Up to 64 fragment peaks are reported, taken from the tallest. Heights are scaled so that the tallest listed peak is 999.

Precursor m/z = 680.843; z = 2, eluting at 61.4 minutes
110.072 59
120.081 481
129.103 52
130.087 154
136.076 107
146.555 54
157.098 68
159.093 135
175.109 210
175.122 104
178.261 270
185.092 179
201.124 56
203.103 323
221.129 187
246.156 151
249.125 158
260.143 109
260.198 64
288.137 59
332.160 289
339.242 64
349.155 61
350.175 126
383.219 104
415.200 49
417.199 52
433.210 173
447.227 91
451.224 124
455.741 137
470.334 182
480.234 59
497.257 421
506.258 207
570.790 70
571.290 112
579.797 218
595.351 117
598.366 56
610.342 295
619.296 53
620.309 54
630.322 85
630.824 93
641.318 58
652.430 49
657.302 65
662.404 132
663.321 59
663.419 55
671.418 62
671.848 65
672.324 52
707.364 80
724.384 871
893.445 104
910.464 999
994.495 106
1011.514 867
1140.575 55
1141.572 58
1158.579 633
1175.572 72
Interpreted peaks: y1 +R 175.122 | y2 +A 246.156 | y3 +H 383.219 | y4 +N 497.257 | y5 +I 610.342 | y6 +N 724.384 | y7 +W 910.464 | y7++ 455.741 | y8 +T 1011.514 | y8++ 506.258 | y9 +F 1158.579 | y9++ 579.797 | y10++ +T 630.322 | b2 +TT 203.103 | b3 +F 350.175 | b4 +T 451.224 | y4-NH3 480.234 | y6-NH3 707.364 | y7-NH3 893.445 | y7-NH3++ 447.227 | y8-NH3 994.495 | y9-H2O 1140.575 | y9-NH3 1141.572 | y9-H2O++ 570.790 | y9-NH3++ 571.290 | b2-H2O 185.092 | b3-H2O 332.160 | b4-H2O 433.210 | b5-H2O 619.296 | a2 175.109 | precursor-H2O++ 671.848 | precursor-NH3++ 672.324 | internal TF-CO 221.129 | internal TF 249.125 | internal TW 288.137 | imm(H) 110.072 | imm(F) 120.081 | imm(W) 159.093 | y10++ M+1 630.824
Likeliest peptide: TTFTWNINHAR (0.99)
Calculated monoisotopic mass: 1359.6684 Da; Share of listed intensity explained: 80%; Bonds covered: 10 of 10; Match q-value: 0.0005; Species: Homo sapiens; Measured neutral mass: 1359.671 Da; Order taken from the database: none

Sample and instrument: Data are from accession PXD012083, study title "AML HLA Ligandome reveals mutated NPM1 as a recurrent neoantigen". The sample material stems from Homo sapiens. Sample conditions: clinical group: acute myeloid leukemia; extract: HLA-bound peptides (immunoprecipitation). The analysis was done without digesting the sample with a protease. Fragment ions were generated by HCD.